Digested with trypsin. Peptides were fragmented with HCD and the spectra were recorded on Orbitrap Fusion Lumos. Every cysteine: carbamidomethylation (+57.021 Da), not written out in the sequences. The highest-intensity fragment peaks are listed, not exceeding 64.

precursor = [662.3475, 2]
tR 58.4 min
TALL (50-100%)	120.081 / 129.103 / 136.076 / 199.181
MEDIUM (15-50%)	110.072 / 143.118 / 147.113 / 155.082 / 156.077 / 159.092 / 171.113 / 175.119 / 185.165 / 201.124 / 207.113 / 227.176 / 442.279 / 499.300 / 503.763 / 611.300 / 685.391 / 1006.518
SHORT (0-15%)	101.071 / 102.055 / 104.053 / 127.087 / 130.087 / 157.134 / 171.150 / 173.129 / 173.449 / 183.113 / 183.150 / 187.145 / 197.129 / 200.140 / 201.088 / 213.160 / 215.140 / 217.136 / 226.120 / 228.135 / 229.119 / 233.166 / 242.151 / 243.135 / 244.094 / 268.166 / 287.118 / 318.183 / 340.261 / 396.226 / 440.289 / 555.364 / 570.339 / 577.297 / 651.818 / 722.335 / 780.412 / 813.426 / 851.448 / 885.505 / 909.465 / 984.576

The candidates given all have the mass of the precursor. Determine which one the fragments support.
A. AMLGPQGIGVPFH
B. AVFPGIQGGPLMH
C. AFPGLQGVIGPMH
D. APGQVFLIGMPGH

AVFPGIQGGPLMH, option B.

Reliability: 99%
Fragment ions: 120.081 = Imm-F | 503.763 = y10++ | 156.077 = y1 | 143.118 = a2 | 110.072 = Imm-H | 1006.518 = y10 | 171.113 = b2 | 611.300 = y6 | 268.166 = internal-PGI | 396.226 = internal-PGIQ | 722.335 = y7-NH3 | 577.297 = y11++ | 909.465 = y9 | 101.071 = Imm-Q | 287.118 = y2 | 318.183 = b3 | 104.053 = Imm-M